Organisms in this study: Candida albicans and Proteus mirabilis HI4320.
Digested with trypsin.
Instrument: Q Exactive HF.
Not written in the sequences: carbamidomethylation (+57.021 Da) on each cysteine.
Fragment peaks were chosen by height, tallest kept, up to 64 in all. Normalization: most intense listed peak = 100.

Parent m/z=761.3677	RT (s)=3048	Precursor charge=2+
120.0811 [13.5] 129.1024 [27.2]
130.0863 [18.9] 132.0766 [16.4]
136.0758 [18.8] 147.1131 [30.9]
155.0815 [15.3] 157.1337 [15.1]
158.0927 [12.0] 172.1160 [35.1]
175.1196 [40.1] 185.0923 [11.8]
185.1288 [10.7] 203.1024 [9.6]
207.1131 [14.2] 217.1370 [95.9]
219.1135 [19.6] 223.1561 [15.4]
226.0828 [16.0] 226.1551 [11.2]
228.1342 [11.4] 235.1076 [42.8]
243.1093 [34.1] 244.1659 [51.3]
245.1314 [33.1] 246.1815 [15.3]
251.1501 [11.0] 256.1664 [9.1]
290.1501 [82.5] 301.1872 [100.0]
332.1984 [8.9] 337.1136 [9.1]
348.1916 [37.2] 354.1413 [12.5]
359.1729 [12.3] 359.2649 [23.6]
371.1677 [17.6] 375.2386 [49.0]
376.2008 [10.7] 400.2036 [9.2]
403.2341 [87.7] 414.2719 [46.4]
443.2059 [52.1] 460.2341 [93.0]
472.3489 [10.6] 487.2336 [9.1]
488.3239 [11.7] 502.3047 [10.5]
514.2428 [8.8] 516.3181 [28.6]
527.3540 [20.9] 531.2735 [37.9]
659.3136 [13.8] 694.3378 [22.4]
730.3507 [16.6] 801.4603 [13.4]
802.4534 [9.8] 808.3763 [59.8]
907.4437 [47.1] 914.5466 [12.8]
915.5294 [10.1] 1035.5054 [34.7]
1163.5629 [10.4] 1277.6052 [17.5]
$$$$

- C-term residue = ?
  Arginine, symbol R.

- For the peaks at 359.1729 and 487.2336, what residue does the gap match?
  A difference of 128.0607 is observed; it matches glutamine (Q), residue mass 128.0586.

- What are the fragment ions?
  y1 +R = 175.1196 | y4 +PGM = 460.2341 | y5 +A = 531.2735 | y6 +Y = 694.3378 | y7 +N = 808.3763 | y8 +V = 907.4437 | y9 +Q = 1035.5054 | y10 +Q = 1163.5629 | y11 +N = 1277.6052 | b2 +MI = 245.1314 | b3 +N = 359.1729 | b4 +Q = 487.2336 | y1-NH3 = 158.0927 | y4-NH3 = 443.2059 | y5-NH3 = 514.2428 | a2 = 217.1370 | internal NQQ = 371.1677 | immonium Y = 136.0758

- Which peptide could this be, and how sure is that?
  MINQQVNYAPGMR (prob. 0.99)

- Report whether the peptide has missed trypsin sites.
  It has none.

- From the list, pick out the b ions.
  b2, b3 and b4.

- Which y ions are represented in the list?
  y1, y4, y5, y6, y7, y8, y9, y10 and y11.

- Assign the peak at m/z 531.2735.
  The ion at m/z 531.2735 is y5, corresponding to the last 5 residues (APGMR), charge 1+.